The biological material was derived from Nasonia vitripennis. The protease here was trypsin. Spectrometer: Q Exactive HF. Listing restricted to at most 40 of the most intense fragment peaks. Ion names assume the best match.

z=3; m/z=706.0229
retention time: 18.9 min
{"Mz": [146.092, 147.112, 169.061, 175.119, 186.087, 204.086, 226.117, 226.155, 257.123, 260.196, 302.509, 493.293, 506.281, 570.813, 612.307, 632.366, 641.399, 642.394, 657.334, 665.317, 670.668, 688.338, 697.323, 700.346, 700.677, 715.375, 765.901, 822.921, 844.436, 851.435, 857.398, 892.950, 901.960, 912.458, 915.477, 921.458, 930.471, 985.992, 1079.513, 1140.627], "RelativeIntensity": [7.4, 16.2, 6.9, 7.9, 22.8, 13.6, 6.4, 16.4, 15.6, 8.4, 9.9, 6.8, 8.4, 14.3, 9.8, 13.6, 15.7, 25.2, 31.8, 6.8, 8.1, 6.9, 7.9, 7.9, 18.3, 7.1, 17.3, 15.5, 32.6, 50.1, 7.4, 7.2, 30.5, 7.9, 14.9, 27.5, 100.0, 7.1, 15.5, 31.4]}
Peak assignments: 147.112 is y1 +K; 260.196 is y2 +I; 632.366 is y5 +EDK; 844.436 is y7 +PD; 915.477 is y8 +A; 1140.627 is y10 +PK; 570.813 is y10²⁺; 715.375 is y13²⁺ +STT; 765.901 is y14²⁺ +T; 822.921 is y15²⁺ +N; 851.435 is y16²⁺ +G; 901.960 is y17²⁺ +T; 930.471 is y18²⁺ +G; 257.123 is b3 +AGQ; 892.950 is y17-H2O²⁺; 921.458 is y18-H2O²⁺; 985.992 is y19-NH3²⁺; 700.346 is prec-NH3³⁺; 186.087 is internal GQ; 226.155 is internal PK; 700.677 is prec-NH3³⁺ isotope
Peptide candidates:
1. AGQGTGNTSTTPKAPDEDKIK: 0.99
Theoretical neutral mass: 2115.0444 Da
Error: +1.2 ppm
Bonds covered: 12 of 20
Observed mass: 2115.047 Da